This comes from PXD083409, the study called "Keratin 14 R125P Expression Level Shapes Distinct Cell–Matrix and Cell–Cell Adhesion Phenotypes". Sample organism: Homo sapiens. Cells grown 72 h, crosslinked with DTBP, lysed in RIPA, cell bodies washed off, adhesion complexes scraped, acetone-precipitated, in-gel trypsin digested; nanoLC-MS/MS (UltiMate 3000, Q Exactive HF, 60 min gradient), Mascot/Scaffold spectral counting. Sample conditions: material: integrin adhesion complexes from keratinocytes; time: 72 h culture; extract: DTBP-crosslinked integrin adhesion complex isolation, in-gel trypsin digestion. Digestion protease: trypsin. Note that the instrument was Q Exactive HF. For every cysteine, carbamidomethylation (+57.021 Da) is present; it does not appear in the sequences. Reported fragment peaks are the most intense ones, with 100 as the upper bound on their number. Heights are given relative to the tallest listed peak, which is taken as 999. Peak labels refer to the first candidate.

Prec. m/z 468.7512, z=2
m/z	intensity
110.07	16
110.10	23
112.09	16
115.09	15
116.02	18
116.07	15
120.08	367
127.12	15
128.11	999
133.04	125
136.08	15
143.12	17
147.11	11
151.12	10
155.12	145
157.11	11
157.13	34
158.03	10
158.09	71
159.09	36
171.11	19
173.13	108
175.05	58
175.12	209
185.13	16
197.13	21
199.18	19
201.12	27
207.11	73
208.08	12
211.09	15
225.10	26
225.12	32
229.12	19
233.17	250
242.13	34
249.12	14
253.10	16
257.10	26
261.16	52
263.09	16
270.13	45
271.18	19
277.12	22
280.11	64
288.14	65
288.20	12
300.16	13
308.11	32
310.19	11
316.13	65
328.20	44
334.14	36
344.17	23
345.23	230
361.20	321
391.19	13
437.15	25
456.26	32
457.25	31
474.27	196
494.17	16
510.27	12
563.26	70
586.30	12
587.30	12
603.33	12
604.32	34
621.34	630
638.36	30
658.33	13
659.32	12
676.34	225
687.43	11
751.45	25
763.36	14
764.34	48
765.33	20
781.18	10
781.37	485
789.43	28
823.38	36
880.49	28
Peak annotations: y1 175.12, y2 361.20, y4 563.26, y5 676.34, y6 789.43, b2 261.16, y1-H2O 157.11, y1-NH3 158.09, y2-NH3 344.17, y5-H2O 658.33, y5-NH3 659.32, a2 233.17, imm R-NH3 112.09, imm F 120.08, imm W 159.09
ID: FIISDWR
Probability correct: 99%
Formula: C45H65N11O11
Error: +1.4 ppm
Share of listed intensity explained: 28%
Cleavages seen: 5 of 6
Source protein: Protein FAM83A (FAM83A, Q86UY5)
Position in protein: 244-250
Order not shown by the fragments: S4-D5